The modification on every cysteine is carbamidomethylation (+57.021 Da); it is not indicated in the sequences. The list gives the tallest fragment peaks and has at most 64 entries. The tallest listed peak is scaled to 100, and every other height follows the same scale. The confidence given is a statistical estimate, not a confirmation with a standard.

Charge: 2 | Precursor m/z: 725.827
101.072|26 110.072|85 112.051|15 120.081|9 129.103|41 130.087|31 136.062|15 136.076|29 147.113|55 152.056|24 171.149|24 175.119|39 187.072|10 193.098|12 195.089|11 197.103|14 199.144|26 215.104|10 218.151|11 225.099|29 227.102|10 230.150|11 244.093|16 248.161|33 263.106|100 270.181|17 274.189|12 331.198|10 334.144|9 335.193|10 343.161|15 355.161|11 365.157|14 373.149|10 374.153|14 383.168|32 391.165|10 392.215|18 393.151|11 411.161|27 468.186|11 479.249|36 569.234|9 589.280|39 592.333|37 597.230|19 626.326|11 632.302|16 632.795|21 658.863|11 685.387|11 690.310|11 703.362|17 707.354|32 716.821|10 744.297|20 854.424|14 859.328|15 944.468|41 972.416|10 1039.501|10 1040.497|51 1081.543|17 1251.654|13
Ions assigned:
m/z 263.106: int. FN[Deamidated]
m/z 110.072: immonium H
m/z 147.113: y1
m/z 1040.497: y10
m/z 129.103: y1-H2O
m/z 589.280: y11(2+)
m/z 592.333: y6
m/z 479.249: y5
m/z 248.161: y2
m/z 383.168: a4
m/z 707.354: y7
m/z 130.087: y1-NH3
m/z 225.099: int. SH
m/z 411.161: b4
m/z 632.795: y12(2+)
m/z 744.297: b7
m/z 597.230: b6
m/z 392.215: y4
m/z 859.328: b8
m/z 197.103: int. SH-CO
m/z 854.424: y8
m/z 468.186: b5
m/z 230.150: y2-H2O
m/z 690.310: y13(2+)
m/z 393.151: b4-H2O
m/z 195.089: int. HG
m/z 972.416: b9
m/z 187.072: b2
m/z 716.821: prec-H2O(2+)
m/z 335.193: y3
m/z 569.234: a6
m/z 334.144: int. GEF
m/z 120.081: immonium F
Candidates, best first:
* ADSHGEFN[Deamidated]LSGSTK (secure, 99%)
Modifications: deamidation on N8
Molecular formula: C60H91N17O25
Explained intensity: 63%
Organism: Caenorhabditis elegans
Measured neutral mass: 1449.639 Da
Stretches of unproven order: none

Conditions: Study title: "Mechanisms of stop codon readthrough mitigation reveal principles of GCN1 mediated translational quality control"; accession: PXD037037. Species listed for the study: Caenorhabditis elegans and Homo sapiens. Enzyme used for proteolysis: trypsin. Spectra were recorded on Q Exactive HF using HCD fragmentation.